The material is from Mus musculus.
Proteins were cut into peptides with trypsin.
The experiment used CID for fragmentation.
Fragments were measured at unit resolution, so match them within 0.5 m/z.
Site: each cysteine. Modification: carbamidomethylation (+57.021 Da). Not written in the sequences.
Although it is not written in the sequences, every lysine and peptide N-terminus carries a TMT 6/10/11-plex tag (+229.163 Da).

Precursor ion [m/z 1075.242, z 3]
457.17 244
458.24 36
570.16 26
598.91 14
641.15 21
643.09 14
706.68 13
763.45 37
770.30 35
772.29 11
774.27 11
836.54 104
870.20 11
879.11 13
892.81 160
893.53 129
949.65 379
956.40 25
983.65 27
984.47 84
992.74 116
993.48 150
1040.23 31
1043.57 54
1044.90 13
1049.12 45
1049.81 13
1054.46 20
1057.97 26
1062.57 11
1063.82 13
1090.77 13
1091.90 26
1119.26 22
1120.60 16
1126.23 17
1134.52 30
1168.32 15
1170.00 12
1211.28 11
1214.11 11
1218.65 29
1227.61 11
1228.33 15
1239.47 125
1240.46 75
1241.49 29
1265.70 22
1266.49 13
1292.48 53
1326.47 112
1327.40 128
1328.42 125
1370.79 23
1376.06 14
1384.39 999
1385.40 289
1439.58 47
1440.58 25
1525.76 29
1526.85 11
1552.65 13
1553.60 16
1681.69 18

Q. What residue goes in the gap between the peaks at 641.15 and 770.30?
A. The gap comes to 129.15. The residue that fits is glutamate (E), residue mass 129.04.

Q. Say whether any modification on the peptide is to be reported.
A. Modifications to report: none.

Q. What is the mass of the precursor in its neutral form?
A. 3222.704 Da, which is the difference m/z − 1.00728 multiplied by 3.

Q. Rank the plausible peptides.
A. YIHPQQEAFSIQLISPVSWEAIPNAR
ID confidence: 99%

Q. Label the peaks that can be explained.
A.
1384.39: b22++
949.65: b14++
457.17: y4
892.81: b13++
993.48: b15++
1327.40: b21++
1239.47: y11
1326.47: y12
836.54: b12++
984.47: b15-NH3++ or b15-H2O++
1240.46: y11 isotope
1043.57: y9
1439.58: y13
458.24: y4 isotope
770.30: y7
1134.52: b18++
1218.65: b19-H2O++
570.16: y5
1440.58: y13 isotope
956.40: y8
641.15: y6

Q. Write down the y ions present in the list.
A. y4, y5, y6, y7, y8, y9, y11, y12 and y13.

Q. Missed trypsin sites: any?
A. No.

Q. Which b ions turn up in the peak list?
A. b12, b13, b14, b15, b18, b21 and b22.